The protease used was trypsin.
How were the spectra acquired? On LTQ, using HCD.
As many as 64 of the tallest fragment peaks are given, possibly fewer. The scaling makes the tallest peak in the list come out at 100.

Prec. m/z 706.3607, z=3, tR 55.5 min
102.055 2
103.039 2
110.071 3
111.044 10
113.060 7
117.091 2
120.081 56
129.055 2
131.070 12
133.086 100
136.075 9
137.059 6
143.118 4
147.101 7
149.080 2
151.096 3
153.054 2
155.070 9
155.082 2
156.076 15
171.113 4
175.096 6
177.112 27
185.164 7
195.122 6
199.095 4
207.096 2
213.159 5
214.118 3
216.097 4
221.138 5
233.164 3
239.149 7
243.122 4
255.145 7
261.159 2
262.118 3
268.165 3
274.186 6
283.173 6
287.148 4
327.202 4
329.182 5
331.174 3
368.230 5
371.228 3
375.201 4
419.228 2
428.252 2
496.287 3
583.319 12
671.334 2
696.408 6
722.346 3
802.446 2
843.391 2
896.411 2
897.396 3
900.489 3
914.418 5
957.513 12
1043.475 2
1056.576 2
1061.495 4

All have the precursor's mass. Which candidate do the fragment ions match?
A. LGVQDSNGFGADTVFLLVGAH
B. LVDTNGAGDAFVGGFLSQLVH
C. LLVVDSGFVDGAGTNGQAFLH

The peptide is LVDTNGAGDAFVGGFLSQLVH (B).

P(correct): 0.99
Ions assigned:
mz,ion
110.071,imm. H
120.081,imm. F
156.076,y1
185.164,a2
213.159,b2
214.118,int. VGG
255.145,y2
262.118,int. GGF
329.182,int. LSQ
368.230,y3
375.201,int. AFVG
428.252,int. SQLV
496.287,y4
583.319,y5
671.334,b7
696.408,y6
896.411,b10-H2O
897.396,b10-NH3
900.489,y8
914.418,b10
957.513,y9
1043.475,b11-H2O
1056.576,y10
1061.495,b11